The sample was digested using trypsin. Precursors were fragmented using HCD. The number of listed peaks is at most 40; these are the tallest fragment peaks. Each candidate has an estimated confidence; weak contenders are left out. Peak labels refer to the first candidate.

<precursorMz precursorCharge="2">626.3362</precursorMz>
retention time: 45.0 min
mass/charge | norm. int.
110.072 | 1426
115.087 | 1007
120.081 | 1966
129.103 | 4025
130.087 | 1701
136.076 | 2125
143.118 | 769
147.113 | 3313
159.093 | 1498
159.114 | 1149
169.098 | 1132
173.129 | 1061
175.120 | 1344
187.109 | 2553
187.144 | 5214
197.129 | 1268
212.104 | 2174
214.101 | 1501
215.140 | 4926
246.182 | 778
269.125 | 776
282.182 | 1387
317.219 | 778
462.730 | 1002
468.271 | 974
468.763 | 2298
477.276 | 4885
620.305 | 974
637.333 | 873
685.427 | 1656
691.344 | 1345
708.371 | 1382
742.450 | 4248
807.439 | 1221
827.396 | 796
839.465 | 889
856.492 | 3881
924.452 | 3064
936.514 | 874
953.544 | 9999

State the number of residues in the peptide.
The peptide is 11 residues long.

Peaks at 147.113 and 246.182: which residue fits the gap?
The match is valine (V): gap 99.069, residue mass 99.068.

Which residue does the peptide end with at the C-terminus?
K (lysine).

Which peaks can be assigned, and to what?
y1 = 147.113; y2 = 246.182; y7 = 827.396; y8 = 924.452; y8^2+ = 462.730; b2 = 215.140; y1-H2O = 129.103; y1-NH3 = 130.087; b2-H2O = 197.129; a2 = 187.144; imm Y = 136.076

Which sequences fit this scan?
TIIPTEYMGVK
Probability: 99%

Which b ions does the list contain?
b2.

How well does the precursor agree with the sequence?
Computed m/z 626.3363, giving -0.2 ppm error.

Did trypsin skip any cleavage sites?
It has none.

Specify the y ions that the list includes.
y1, y2, y7 and y8.